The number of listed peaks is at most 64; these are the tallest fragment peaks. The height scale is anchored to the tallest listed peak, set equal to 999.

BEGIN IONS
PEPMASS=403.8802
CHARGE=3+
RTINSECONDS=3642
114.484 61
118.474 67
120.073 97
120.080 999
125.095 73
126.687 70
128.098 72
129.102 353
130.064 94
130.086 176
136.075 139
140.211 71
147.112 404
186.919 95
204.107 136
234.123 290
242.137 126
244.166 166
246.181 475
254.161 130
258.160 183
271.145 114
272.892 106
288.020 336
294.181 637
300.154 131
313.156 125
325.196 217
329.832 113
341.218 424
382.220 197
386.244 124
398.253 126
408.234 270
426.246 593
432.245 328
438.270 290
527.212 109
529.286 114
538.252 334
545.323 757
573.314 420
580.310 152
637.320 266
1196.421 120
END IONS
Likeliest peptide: RPATFVEDFK [0.99]
Precursor error: -0.2 ppm; Backbone bonds with an ion: 7 of 9; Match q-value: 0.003; Measured neutral mass: 1208.619 Da; Specificity: one end was not made by the enzyme; Order not fixed by the main ion series: R1-P2, E7-D8
Peak annotations: 120.08: imm. F; 129.10: y1-H2O; 130.09: y1-NH3; 147.11: y1; 254.16: b2; 294.18: y2; 325.20: b3; 398.25: a4; 408.23: b4-H2O; 426.25: b4; 538.25: y4; 545.32: a5; 573.31: b5; 637.32: y5

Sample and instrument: Source species: Arabidopsis thaliana. Conditions of this sample: material: leaf; extract: anti-GFP immunoprecipitate, on-bead tryptic digest. Peptides were produced with trypsin as the protease. MS instrument: LTQ Orbitrap.